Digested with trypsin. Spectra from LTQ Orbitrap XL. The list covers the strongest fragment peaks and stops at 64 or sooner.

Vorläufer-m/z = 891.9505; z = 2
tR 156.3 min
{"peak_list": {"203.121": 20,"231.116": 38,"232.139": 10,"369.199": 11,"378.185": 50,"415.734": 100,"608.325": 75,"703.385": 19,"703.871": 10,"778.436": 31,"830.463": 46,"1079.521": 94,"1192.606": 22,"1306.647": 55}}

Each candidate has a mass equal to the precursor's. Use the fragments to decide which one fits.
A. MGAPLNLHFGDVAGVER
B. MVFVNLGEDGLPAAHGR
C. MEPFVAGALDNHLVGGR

Best fit: B

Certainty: high, 99%
Labelled peaks: {"y2": 232.139, "y3": 369.199, "y6": 608.325, "y8": 778.436, "y11": 1079.521, "y12": 1192.606, "y13": 1306.647, "b2": 231.116, "b3": 378.185, "a2": 203.121}